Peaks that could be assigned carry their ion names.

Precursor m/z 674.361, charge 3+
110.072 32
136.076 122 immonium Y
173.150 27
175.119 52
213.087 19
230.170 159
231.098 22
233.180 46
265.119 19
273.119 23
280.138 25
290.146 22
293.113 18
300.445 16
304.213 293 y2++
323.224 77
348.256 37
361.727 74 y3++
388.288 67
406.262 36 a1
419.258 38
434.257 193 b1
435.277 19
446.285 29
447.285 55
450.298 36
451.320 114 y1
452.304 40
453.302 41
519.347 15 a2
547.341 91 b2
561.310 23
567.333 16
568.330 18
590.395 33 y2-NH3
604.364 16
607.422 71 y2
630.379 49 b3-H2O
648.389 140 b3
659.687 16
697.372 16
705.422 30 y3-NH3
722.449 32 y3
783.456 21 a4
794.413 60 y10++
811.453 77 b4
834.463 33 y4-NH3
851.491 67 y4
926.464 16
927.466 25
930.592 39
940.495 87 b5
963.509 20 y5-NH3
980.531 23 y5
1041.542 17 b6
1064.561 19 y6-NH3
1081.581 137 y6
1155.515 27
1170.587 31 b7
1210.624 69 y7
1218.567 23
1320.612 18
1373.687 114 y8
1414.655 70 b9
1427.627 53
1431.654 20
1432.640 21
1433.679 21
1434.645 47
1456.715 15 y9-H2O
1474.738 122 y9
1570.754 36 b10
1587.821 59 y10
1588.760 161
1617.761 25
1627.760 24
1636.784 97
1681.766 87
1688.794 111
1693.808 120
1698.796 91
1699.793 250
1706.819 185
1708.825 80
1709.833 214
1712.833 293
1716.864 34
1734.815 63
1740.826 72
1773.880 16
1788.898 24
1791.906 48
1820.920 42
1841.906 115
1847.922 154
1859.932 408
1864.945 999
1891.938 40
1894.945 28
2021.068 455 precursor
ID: (+304.21)-ELTYQ(+0.98)TEEDRK(+304.21)
Conf.: 0.99
Mods: a TMTpro tag on the N-terminus, deamidation on Q5 and a TMTpro tag on K11; Monoisotopic mass: 2020.0610 Da; Explained intensity: 36%; Cleavages seen: 10 of 10; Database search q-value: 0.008

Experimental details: Origin (species): Homo sapiens. Digestion protease: trypsin. The measurements were made on Q Exactive HF-X. Where isotope peaks gave a fragment's charge, it was converted to its singly charged m/z.